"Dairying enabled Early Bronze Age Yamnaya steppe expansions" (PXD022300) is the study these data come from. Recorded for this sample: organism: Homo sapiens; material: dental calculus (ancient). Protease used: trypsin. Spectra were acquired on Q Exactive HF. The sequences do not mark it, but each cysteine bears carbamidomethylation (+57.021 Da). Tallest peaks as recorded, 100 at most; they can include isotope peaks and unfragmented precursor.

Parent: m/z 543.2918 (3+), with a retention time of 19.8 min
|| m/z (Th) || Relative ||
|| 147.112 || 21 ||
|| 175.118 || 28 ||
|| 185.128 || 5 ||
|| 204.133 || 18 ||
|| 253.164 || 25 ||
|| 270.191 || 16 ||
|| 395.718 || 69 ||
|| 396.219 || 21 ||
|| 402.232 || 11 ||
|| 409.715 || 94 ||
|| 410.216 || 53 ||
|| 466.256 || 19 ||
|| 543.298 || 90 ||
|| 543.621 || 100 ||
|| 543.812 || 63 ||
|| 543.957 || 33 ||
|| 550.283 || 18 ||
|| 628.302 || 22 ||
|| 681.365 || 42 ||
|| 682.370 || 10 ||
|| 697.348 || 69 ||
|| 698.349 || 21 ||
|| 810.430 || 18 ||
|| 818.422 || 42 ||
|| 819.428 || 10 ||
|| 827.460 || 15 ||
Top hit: IRPGQEHIFSASTGK - 0.99
PTMs: none
Chemical formula: C71H114N22O22
Error: +3.5 ppm
Share of listed intensity explained: 54%
Identified fragments:
- 147.112: y(1)
- 175.118: b(3)-H2O 2+
- 204.133: y(2)
- 253.164: b(2)-NH3
- 270.191: b(2)
- 409.715: b(7) 2+
- 410.216: b(7) 2+ isotope
- 466.256: b(8) 2+
- 550.283: y(6)
- 681.365: b(6)
- 682.370: b(6) isotope
- 697.348: y(7)
- 698.349: y(7) isotope
- 810.430: y(8)
- 818.422: b(7)
- 819.428: b(7) isotope